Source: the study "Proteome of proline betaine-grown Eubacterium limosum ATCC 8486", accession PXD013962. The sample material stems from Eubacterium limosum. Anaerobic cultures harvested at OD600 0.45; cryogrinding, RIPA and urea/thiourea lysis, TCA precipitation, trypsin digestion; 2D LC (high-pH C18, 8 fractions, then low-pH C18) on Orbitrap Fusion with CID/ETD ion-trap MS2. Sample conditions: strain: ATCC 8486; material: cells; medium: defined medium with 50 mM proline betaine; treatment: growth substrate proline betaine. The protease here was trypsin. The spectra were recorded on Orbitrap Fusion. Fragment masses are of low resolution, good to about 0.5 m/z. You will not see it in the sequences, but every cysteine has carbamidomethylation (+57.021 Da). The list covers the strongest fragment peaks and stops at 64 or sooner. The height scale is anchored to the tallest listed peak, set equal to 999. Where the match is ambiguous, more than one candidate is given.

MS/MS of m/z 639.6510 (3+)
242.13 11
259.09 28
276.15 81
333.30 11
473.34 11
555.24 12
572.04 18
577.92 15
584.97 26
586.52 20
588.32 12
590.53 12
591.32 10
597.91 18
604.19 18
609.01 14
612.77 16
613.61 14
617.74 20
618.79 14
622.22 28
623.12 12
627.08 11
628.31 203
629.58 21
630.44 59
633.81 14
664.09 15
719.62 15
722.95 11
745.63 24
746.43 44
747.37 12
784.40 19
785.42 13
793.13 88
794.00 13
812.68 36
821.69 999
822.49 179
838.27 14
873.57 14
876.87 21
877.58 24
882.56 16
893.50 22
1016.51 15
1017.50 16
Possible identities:
1. FQGPSLAHWFGTDQLGR (secure, 99%)
PTMs: none; Chemical formula: C88H125N25O24; Calculated monoisotopic mass: 1915.9329 Da; Error: -0.9 ppm; Matched intensity: 58%; Residues the ladder does not order: F1-Q2, P4-L6, A7-W9, G11-R17
Matched peaks:
ion	m/z
y7	746.43
y8	893.50
y14++	793.13
y15++	821.69
b2	276.15
b6	630.44
b10++	586.52
y15-H2O++	812.68
y7 isotope	747.37